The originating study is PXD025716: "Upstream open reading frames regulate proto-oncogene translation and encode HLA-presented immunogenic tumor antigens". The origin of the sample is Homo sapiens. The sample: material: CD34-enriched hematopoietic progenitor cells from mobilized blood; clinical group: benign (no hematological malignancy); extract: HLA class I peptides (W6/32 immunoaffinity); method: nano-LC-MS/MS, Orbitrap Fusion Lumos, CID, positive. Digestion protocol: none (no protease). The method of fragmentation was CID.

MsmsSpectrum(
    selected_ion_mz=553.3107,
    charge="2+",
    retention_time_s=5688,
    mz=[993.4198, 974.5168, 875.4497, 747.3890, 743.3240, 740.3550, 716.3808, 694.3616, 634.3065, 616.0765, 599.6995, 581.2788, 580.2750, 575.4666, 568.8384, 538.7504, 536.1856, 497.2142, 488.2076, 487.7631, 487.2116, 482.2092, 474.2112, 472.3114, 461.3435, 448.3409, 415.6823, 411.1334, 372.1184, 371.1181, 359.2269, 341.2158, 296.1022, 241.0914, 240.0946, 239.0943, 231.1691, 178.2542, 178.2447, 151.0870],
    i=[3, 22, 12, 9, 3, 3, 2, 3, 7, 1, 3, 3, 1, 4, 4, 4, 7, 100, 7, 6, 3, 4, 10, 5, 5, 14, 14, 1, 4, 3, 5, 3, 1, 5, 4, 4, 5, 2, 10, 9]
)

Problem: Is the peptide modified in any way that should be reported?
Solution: No, nothing to report.

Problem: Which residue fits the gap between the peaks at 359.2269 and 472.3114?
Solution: Here the gap is 113.0845, a match for leucine or isoleucine (L/I) with its residue mass of 113.0841.

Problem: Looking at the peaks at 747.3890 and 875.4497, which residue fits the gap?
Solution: Taking the difference yields 128.0607, in agreement with glutamine (Q), residue mass 128.0586.

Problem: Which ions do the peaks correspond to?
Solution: 974.5168 = b8, 875.4497 = b7, 747.3890 = b6, 634.3065 = b5, 472.3114 = y4, 231.1691 = y2, 359.2269 = y3, 341.2158 = y3-H2O, 716.3808 = y6

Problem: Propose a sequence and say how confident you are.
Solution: IYLDELQVI
Posterior probability: 99%

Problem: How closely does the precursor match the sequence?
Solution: Taking 553.3106 as the calculated m/z, the error equals +0.2 ppm.